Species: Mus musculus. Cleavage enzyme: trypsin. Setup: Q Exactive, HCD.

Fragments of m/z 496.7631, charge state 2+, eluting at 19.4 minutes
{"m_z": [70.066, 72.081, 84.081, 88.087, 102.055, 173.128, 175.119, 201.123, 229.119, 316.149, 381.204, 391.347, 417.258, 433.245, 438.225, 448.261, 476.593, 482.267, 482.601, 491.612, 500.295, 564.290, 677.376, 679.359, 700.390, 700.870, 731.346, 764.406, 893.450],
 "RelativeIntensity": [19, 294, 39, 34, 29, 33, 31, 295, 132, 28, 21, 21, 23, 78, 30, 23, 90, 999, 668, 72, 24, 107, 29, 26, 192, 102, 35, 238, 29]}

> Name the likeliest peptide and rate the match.
VESIM(+15.99)K(+114.04)R
ID confidence: 0.99
Other contenders: none close

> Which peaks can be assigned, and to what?
72.081 imm(V); 102.055 imm(E); 175.119 y1+; 201.123 a2+; 229.119 b2+; 316.149 b3+; 417.258 y2+; 438.225 y6-H2O++; 500.295 y3-CH4SO+; 564.290 y3+; 677.376 y4+; 764.406 y5+; 893.450 y6+

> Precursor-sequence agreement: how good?
Compared with the calculated m/z (496.7633), the error amounts to -0.4 ppm.

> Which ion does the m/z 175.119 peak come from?
m/z 175.119 is assigned as y1+, that is, the last residue (R), charge 1+.

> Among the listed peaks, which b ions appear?
b2 and b3.